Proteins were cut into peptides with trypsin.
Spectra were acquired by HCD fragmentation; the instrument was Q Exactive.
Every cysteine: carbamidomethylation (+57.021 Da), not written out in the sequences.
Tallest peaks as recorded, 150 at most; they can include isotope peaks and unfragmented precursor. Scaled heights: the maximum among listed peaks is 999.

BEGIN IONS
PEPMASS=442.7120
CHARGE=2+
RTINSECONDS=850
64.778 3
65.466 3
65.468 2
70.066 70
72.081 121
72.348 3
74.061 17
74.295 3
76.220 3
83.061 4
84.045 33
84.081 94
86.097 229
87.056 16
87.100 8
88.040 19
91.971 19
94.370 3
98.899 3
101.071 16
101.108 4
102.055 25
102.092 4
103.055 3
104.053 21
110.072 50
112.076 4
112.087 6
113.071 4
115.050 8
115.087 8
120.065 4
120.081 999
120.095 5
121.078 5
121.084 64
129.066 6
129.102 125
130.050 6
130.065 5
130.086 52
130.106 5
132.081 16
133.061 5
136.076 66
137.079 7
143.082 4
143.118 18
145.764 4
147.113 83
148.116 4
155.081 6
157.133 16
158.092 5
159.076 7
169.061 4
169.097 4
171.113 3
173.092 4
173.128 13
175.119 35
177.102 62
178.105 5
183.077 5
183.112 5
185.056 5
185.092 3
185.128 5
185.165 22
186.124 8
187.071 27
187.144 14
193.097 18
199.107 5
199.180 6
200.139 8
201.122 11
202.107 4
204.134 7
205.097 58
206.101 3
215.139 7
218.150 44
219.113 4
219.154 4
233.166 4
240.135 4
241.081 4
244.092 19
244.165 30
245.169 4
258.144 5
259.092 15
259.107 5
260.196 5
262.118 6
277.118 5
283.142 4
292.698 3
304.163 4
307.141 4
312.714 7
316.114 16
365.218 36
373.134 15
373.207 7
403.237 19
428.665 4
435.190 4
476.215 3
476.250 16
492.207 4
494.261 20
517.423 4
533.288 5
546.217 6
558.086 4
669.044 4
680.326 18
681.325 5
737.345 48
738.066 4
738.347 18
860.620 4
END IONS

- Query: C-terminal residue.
  Lysine, K.

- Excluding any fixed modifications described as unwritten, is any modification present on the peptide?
  The answer is no.

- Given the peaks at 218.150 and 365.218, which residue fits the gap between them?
  Observed difference: 147.068. Matching residue: phenylalanine (F). Residue mass: 147.068.

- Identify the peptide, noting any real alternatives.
  FGGEEFAK
Confidence: confident, 99%
Other contenders: none

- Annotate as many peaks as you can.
  120.081: imm. F
129.102: y1-H2O
84.081: imm. K-NH3
147.113: y1
121.084: imm. F iso1
177.102: a2
205.097: b2
130.086: y1-NH3
737.345: y7
218.150: y2
365.218: y3
84.045: imm. E-H2O
187.071: internal GE
102.055: imm. E
494.261: y4
244.092: internal GGE
680.326: y6
738.347: y7 iso1
87.056: internal GG-CO
476.250: y4-H2O
316.114: internal GEE
259.092: internal EE
373.134: internal GGEE
201.122: y2-NH3
115.050: internal GG
200.139: y2-H2O
159.076: internal GE-CO
262.118: b3
681.325: y6 iso1
259.107: internal EF-H2O
277.118: internal EF
178.105: a2 iso1
101.108: imm. K
241.081: internal EE-H2O
219.113: internal FA
219.154: y2 iso1
148.116: y1 iso1
169.061: internal GE-H2O
206.101: b2 iso1